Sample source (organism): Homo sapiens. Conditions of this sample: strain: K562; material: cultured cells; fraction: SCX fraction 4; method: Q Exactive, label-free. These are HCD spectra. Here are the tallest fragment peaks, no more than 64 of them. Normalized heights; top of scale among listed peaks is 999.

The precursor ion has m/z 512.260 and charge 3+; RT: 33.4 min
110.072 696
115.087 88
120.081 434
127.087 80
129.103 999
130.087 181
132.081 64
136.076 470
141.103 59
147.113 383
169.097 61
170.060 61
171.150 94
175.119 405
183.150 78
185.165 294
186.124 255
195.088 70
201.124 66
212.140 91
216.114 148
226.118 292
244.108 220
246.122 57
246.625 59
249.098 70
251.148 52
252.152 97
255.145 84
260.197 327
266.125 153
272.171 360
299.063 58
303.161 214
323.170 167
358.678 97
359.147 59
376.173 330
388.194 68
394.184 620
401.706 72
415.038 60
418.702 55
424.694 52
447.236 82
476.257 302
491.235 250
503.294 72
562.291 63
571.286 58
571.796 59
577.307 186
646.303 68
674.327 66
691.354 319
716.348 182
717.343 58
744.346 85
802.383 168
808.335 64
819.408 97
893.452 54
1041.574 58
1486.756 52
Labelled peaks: 175.12: y1 +R, 272.17: y2 +P, 476.26: y4 +GF, 577.31: y5 +T, 691.35: y6 +N, 819.41: y7 +Q, 571.29: y10(2+) +PPQ, 266.13: b2 +HQ, 394.18: b3 +Q, 491.24: b4 +P, 246.12: b4(2+), 716.35: b6 +PQ, 358.68: b6(2+), 255.15: y2-NH3, 674.33: y6-NH3, 802.38: y7-NH3, 562.29: y10-H2O(2+), 249.10: b2-NH3, 376.17: b3-H2O, 226.12: internal-QP, 323.17: internal-QPP, 110.07: immonium H, 120.08: immonium F
Proposed sequence: HQQPPQQNTGFPR (prob. 0.90)
Modified residues: none
Chemical formula: C66H99N23O20
Monoisotopic mass: 1533.7437 Da
Intensity explained: 49%
Backbone bonds with an ion: 9 of 12
Protein match: Caprin-1 (CAPRIN1, Q14444)
Location: 587-599
Measured neutral mass: 1533.758 Da
Order not shown by the fragments: H1-Q2, P5-Q6, G10-F11